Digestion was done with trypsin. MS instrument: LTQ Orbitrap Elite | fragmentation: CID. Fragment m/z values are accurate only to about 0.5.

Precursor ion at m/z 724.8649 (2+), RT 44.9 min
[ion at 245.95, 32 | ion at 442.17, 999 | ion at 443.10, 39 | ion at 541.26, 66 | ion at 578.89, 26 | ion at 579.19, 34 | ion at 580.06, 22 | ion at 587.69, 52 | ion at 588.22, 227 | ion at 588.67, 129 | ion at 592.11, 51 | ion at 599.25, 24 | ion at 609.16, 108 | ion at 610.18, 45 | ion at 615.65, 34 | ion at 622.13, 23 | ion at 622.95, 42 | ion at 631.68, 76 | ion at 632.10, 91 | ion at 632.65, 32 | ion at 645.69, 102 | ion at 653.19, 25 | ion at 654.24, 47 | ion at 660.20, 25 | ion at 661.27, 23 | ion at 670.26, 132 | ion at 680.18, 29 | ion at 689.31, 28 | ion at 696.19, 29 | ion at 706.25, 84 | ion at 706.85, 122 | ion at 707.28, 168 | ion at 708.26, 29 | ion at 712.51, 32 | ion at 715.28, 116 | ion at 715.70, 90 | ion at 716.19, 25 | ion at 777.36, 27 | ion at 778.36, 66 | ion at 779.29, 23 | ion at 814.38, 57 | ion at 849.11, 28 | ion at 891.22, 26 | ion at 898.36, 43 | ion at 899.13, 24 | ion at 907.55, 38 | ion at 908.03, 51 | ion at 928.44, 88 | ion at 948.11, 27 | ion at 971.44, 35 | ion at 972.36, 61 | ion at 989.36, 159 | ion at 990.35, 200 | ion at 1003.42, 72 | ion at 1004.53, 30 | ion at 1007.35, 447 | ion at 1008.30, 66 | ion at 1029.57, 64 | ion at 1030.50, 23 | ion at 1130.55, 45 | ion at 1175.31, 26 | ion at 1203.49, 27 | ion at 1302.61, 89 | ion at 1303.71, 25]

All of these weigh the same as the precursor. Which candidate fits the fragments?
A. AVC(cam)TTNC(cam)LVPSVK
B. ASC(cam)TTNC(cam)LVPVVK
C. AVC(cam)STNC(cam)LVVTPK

B

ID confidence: 99%
Matched peaks: 442.17: y4+, 1007.35: b9+, 990.35: b9-NH3+, 989.36: b9-H2O+, 645.69: y11++, 715.70: parent-H2O++, 1302.61: b12+, 928.44: y8+, 1008.30: b9+ 13C, 541.26: y5+, 1029.57: y9+, 814.38: y7+, 1130.55: y10+, 443.10: y4+ 13C, 689.31: y12++, 1203.49: b11+, 891.22: b8-NH3+, 1303.71: b12+ 13C, 1030.50: y9+ 13C